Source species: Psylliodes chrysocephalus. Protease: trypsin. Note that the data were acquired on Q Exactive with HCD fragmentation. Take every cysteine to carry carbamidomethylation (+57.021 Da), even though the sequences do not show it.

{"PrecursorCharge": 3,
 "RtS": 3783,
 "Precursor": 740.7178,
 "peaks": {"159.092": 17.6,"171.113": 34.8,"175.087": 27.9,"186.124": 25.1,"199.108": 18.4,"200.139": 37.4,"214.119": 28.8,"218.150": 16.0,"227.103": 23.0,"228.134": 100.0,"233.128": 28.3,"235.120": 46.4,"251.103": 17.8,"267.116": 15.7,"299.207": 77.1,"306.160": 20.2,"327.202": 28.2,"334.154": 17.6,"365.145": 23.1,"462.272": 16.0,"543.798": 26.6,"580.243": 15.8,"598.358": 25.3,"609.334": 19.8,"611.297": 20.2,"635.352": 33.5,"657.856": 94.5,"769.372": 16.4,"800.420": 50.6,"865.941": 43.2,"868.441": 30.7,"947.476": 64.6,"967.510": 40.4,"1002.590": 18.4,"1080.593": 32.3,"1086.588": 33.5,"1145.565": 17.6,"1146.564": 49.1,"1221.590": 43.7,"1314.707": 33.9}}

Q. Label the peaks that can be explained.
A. 218.150: y2 +AK, 769.372: y7, 868.441: y8 +V, 967.510: y9 +V, 1080.593: y10 +L, 609.334: y11++ +H, 1314.707: y12 +P, 657.856: y12++, 800.420: y15++ +GLD, 865.941: y16++ +M, 947.476: y17++ +Y, 171.113: b2 +LG, 228.134: b3 +G, 327.202: b4 +V, 200.139: a3, 299.207: a4, 214.119: GGV internal, 235.120: PH internal

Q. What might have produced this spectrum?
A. LGGVYMGLDPHLVVTDATYAK
Posterior probability: 99%